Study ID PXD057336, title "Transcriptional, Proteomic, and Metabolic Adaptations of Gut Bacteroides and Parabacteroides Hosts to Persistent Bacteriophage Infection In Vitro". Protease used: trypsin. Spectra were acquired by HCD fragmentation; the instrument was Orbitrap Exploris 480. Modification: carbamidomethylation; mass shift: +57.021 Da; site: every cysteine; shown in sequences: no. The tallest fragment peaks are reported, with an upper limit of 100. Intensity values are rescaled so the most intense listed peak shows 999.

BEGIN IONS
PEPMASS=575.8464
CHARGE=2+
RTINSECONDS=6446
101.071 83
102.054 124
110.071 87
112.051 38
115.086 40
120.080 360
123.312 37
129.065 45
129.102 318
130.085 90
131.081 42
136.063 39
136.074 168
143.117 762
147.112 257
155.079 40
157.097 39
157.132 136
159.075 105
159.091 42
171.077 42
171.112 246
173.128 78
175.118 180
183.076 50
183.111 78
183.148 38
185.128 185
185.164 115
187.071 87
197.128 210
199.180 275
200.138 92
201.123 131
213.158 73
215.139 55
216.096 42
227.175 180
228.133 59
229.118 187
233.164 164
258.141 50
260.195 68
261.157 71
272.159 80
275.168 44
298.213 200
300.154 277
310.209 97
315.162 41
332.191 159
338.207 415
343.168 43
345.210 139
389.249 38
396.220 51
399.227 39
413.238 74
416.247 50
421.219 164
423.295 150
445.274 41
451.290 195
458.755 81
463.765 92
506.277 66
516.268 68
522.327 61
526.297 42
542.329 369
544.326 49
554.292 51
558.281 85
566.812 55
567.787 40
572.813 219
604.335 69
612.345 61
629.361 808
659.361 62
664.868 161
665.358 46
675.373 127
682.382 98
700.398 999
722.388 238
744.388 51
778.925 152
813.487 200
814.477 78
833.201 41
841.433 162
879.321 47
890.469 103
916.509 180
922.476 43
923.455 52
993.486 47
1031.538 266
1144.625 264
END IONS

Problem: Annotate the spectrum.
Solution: y1 +K 147.112, y2 +Q 275.168, y3 +G 332.191, y4 +L 445.274, y5 +P 542.329, y6 +S 629.361, y7 +A 700.398, y8 +L 813.487, b3 +(-17.03)-QLL 338.207, b4 +L 451.290, b5 +A 522.327, y1-H2O 129.102, y1-NH3 130.085, y2-NH3 258.141, y3-NH3 315.162, y7-H2O 682.382, a2 197.128, a3 310.209, a4 423.295, int. LAS 272.159, int. LLA 298.213, int. PLGQ 396.220, Imm-Q 101.071

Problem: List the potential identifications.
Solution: (-17.03)-QLLLASPLGQK (confidence 0.99)
Further peaks fit a co-eluting peptide: GIIDAILDGSIDKAPTK, 3+, precursor 576.32. Ions: b2 171.112, y3 345.210, y4 416.247, y9 916.509, y10 1031.538, y11 1144.625